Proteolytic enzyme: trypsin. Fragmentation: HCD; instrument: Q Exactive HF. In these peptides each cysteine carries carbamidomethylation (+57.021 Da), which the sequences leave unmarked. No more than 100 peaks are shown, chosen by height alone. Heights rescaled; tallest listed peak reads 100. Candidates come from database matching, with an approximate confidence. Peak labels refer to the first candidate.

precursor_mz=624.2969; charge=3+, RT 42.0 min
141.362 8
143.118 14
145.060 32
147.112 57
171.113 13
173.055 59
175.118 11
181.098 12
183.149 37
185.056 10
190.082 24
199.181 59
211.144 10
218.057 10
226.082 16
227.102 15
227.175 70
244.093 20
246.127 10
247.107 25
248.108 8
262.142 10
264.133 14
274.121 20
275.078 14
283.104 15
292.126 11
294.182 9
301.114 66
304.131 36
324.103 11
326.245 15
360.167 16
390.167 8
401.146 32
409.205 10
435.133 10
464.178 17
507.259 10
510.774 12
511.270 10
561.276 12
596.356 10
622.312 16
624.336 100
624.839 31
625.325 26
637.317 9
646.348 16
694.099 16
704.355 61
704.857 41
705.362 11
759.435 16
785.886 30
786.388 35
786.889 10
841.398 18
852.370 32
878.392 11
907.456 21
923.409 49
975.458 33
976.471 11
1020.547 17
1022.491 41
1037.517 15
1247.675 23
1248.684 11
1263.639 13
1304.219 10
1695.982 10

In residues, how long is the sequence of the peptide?
It has 17 residues.

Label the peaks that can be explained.
147.112  y1 +K
294.182  y2 +F
622.312  y6
907.456  y8 +ER
1020.547  y9 +L
510.774  y9++
1247.675  y12 +GGL
704.355  y13++ +C
785.886  y14++ +Y
173.055  b2 +GD
301.114  b3 +Q
464.178  b4 +Y
507.259  y5-H2O
841.398  y15-NH3++
283.104  b3-H2O
145.060  a2
275.078  int. CGG
704.857  y13++ isotope
705.362  y13++ 2nd isotope
786.388  y14++ isotope
786.889  y14++ 2nd isotope
1248.684  y12 isotope

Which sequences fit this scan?
GDQYCGGLLERPSGSFK
Estimated confidence: near certain, 99%
Lower-ranked matches: none close

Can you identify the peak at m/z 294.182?
m/z 294.182: y2, the last 2 residues (FK), charge 1+.